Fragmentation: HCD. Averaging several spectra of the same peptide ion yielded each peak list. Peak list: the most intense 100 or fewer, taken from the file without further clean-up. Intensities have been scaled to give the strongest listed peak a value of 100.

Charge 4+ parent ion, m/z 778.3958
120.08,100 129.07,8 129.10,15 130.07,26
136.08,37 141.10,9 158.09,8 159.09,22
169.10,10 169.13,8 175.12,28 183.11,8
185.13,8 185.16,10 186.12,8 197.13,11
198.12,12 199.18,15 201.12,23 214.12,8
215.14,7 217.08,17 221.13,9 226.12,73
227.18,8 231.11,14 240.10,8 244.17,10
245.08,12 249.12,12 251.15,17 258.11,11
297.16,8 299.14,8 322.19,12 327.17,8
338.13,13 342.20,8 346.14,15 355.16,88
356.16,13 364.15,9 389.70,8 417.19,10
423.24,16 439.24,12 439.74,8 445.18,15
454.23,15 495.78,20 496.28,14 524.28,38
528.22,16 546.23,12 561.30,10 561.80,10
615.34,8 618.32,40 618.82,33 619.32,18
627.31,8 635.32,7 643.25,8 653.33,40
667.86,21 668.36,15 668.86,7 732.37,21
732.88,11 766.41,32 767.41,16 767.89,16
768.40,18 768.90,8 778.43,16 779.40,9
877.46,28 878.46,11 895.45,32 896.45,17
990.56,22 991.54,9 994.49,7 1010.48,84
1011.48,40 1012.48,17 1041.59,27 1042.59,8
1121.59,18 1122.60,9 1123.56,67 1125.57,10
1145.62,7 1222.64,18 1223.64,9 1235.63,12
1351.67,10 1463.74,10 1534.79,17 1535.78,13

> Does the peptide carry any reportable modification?
Yes, it is modified: formylation on K3.

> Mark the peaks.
{"120.08": "immonium F", "136.08": "immonium Y", "141.10": "internal AP-CO", "158.09": "y1-NH3", "169.10": "internal AP", "175.12": "y1", "186.12": "internal NV-CO", "198.12": "internal PQ-CO", "214.12": "internal NV", "217.08": "internal DE-CO", "221.13": "internal TF-CO", "226.12": "internal PQ", "231.11": "internal TF-H2O", "240.10": "internal QE-H2O", "245.08": "internal DE", "249.12": "internal TF", "251.15": "b2", "258.11": "internal QE", "297.16": "internal APQ", "322.19": "y2", "327.17": "y5++", "342.20": "internal EVI", "355.16": "internal PQE", "356.16": "internal PQE iso1", "389.70": "b6++", "423.24": "y3", "439.24": "b7++", "439.74": "b7++ iso1", "454.23": "internal PQEV", "495.78": "b8++", "496.28": "b8++ iso1", "524.28": "y4", "561.30": "b9++", "561.80": "b9++ iso1", "615.34": "b5", "618.32": "b10++", "618.82": "b10++ iso1", "619.32": "b10++ iso2", "635.32": "y5-H2O", "653.33": "y5", "667.86": "b11++", "668.36": "b11++ iso1", "668.86": "b11++ iso2", "732.37": "b12++", "732.88": "b12++ iso1", "766.41": "y6", "767.41": "y6 iso1", "767.89": "b13++", "768.40": "b13++ iso1", "768.90": "b13++ iso2", "877.46": "b7", "878.46": "b7 iso1", "895.45": "y7", "896.45": "y7 iso1", "990.56": "b8", "994.49": "b17++", "1010.48": "y8", "1011.48": "y8 iso1", "1012.48": "y8 iso2", "1121.59": "b9", "1122.60": "b9 iso1", "1123.56": "y9", "1222.64": "y10", "1223.64": "y10 iso1", "1235.63": "b10", "1351.67": "y11", "1463.74": "b12", "1534.79": "b13", "1535.78": "b13 iso1"}

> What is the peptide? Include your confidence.
LHK(fo)AHYVLMNVEAPQEVIDELETTFR
Match confidence: very strong, 98%

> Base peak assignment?
The ion immonium F accounts for m/z 120.08: the immonium ion of phenylalanine.

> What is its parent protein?
Small ribosomal subunit protein bS6 (rpsF, P02358), residues 54 to 79.

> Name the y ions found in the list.
y1, y2, y3, y4, y5, y6, y7, y8, y9, y10 and y11.